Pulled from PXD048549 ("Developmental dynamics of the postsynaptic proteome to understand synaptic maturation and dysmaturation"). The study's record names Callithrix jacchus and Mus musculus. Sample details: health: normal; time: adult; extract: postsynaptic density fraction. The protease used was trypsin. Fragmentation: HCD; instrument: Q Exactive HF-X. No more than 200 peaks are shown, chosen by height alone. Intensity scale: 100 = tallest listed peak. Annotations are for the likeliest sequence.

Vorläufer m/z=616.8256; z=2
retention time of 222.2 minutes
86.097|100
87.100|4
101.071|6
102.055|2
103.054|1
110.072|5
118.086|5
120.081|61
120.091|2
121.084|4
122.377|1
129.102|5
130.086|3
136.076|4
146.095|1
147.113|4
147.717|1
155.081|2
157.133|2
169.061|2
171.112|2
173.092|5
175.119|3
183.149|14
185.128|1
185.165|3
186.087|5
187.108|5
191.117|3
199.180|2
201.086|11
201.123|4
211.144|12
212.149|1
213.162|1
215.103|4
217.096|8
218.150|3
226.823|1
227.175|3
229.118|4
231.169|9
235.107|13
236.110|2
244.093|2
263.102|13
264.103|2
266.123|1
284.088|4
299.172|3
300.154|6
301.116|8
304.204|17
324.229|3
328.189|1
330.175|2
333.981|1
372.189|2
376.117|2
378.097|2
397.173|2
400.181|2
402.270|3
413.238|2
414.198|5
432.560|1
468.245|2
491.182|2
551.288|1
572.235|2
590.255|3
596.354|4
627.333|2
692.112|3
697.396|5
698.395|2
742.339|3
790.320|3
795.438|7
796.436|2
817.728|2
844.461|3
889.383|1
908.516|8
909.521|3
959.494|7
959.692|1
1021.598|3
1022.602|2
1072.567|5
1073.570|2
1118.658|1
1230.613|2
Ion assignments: 118.086 is y(1) +V, 231.169 is y(2) +L, 201.086 is b(2) +AE, 300.154 is b(3) +V, 413.238 is b(4) +I, 790.320 is b(7) +TC[+58.0055]D, 173.092 is a(2), 376.117 is int C[+58.0055]DV, 378.097 is int TC[+58.0055]D, 491.182 is int ITC[+58.0055]D, 86.097 is immonium L/I, 102.055 is immonium E, 87.100 is immonium L/I 13C
Possible sequences:
1. AEVITC[+58.0055]DVLLV [0.85]
Precursor mass error: -0.3 ppm | Share of listed intensity explained: 31% | Backbone bonds with an ion: 6 of 10 | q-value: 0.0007 | Observed mass: 1231.637 Da | Termini: one end was not made by the enzyme | Residues the ladder does not order: A1-E2, T5-D7, V8-L9